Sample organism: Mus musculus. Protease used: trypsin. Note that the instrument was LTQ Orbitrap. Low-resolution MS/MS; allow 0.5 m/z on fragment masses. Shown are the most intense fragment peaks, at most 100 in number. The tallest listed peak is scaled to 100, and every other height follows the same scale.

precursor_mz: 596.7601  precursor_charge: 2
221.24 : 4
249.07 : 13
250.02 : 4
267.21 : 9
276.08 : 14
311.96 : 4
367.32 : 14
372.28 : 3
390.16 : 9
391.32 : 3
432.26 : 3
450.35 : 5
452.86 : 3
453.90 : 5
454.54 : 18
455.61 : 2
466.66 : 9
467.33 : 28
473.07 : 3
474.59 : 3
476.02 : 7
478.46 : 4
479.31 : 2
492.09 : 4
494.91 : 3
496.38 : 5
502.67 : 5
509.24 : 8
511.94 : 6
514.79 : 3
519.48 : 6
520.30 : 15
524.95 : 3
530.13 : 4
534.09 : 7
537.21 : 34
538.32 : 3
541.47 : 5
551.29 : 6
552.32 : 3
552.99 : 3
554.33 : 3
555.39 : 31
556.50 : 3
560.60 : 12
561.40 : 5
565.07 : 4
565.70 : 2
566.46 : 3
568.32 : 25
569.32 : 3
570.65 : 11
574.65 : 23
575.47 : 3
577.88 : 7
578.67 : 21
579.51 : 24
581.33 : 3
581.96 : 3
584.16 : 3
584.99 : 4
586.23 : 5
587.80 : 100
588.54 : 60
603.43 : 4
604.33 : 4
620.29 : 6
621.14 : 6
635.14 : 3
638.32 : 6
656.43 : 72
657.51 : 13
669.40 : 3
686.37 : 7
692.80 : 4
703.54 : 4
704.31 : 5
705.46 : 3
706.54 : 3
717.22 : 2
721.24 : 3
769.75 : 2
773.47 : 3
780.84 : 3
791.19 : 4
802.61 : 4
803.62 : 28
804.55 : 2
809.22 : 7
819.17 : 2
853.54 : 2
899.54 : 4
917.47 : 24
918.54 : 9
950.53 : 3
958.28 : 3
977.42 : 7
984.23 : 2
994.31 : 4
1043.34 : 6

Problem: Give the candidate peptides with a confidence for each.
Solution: C(+57.02)DNFTTSWR(+6.02)
Confidence: 0.99
Competing matches: n/a

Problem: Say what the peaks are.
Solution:
276.08  b2
367.32  y2
390.16  b3
391.32  b3 isotope
520.30  b4-NH3
537.21  b4
555.39  y4
556.50  y4 isotope
587.80  precursor-H2O^2
620.29  b5-H2O
638.32  b5
656.43  y5
657.51  y5 isotope
803.62  y6
804.55  y6 isotope
899.54  y7-H2O
917.47  y7
918.54  y7 isotope

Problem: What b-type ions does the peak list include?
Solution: b2, b3, b4 and b5.

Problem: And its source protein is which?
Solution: Plectin (Plec, Q9QXS1), residues 328 to 336.

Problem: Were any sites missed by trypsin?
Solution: Missed cleavages: none.

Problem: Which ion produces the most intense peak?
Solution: The peak at m/z 587.80 comes from precursor-H2O^2, that is, the whole peptide after loss of water.